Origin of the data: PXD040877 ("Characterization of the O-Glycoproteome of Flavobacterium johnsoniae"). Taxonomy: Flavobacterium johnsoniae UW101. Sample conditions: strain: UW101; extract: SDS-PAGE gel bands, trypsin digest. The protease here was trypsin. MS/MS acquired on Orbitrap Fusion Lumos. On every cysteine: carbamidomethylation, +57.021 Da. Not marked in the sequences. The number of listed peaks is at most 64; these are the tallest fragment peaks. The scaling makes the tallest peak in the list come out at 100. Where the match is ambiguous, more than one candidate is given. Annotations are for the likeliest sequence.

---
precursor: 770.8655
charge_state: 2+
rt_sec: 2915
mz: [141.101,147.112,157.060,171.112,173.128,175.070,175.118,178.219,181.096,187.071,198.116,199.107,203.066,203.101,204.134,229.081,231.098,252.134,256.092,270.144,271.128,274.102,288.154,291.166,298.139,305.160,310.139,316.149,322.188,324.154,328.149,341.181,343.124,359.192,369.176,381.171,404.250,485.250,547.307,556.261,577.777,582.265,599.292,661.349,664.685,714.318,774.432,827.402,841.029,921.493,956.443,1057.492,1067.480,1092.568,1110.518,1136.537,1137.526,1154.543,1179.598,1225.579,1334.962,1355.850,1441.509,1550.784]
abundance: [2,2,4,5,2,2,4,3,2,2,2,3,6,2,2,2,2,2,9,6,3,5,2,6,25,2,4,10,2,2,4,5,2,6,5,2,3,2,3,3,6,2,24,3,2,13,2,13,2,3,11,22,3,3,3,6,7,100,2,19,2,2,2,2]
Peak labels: 171.112 internal PT-CO | 175.070 a2+ | 175.118 y1+ | 181.096 internal PT-H2O | 199.107 internal PT | 203.066 b2+ | 203.101 internal TE-CO | 231.098 internal TE | 252.134 internal APT-H2O | 270.144 internal APT | 288.154 a3+ | 298.139 b3-H2O+ | 305.160 y2-NH3+ | 310.139 internal PTE-H2O | 316.149 b3+ | 322.188 y2+ | 328.149 internal PTE | 369.176 b4-H2O+ | 485.250 y3+ | 556.261 internal PTEID | 577.777 y9++ | 582.265 y4-NH3+ | 599.292 y4+ | 956.443 y7+ | 1057.492 y8+ | 1136.537 y9-H2O+ | 1137.526 y9-NH3+ | 1154.543 y9+ | 1225.579 y10+
First choice: N[Deamidated]SIAPTEIDNYFR
P(correct): 98%
Other possibilities: nothing close
Modifications: deamidation on N1; Chemical formula: C68H101N17O24; Error: -2.7 ppm; Bonds covered: 9 of 12; Source protein: beta-N-acetylhexosaminidase (Fjoh_4819, A5FAE4); Residues: 834-846; Taxon: Flavobacterium johnsoniae; Neutral mass: 1539.716 Da; Order taken from the database: N1-S2, E7-D9